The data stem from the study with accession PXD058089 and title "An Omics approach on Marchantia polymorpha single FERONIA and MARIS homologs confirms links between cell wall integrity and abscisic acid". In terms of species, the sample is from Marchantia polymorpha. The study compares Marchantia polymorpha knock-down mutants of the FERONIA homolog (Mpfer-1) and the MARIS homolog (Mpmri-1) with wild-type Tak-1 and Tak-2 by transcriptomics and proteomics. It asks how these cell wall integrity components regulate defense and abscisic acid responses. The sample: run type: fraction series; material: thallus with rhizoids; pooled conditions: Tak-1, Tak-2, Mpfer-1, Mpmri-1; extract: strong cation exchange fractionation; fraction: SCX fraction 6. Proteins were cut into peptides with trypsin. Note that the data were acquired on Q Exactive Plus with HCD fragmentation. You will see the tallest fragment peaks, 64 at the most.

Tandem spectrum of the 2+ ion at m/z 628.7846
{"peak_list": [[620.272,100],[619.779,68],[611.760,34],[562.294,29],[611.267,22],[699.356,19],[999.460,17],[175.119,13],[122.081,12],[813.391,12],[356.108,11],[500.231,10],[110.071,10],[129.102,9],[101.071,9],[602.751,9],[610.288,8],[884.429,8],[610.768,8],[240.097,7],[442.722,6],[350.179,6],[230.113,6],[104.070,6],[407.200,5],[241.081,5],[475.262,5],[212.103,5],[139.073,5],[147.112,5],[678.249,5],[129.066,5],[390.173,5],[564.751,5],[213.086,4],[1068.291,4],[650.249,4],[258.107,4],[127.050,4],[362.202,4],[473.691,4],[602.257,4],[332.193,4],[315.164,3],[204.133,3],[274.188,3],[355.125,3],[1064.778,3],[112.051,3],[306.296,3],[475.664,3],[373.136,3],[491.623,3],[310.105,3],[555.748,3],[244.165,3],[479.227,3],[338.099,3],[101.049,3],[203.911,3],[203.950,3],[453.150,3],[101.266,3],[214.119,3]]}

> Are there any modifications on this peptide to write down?
Modifications to report: none.

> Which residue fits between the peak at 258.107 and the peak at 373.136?
Peak-to-peak difference 115.029; matches aspartate (D), residue mass 115.027.

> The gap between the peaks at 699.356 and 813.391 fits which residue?
The match is asparagine (N): gap 114.035, residue mass 114.043.

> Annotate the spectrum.
175.119 -> y1 +R, 274.188 -> y2 +V, 475.262 -> y4 +SN, 562.294 -> y5 +S, 699.356 -> y6 +H, 350.179 -> y6^2, 813.391 -> y7 +N, 407.200 -> y7^2, 884.429 -> y8 +A, 442.722 -> y8^2, 999.460 -> y9 +D, 500.231 -> y9^2, 564.751 -> y10^2 +E, 258.107 -> b2 +QE, 373.136 -> b3 +D, 555.748 -> y10-H2O^2, 240.097 -> b2-H2O, 241.081 -> b2-NH3, 355.125 -> b3-H2O, 356.108 -> b3-NH3, 678.249 -> b6-NH3, 101.071 -> a1, 230.113 -> a2, 619.779 -> precursor-H2O^2, 620.272 -> precursor-NH3^2, 214.119 -> internal NV, 110.071 -> immonium H

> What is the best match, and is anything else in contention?
QEDANHSSNVR (confidence 0.99)

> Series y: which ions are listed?
y1, y2, y4, y5, y6, y7, y8, y9 and y10.

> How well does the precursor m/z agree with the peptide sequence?
The calculated m/z equals 628.7843; accordingly, the error equals +0.4 ppm.

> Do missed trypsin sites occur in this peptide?
None present.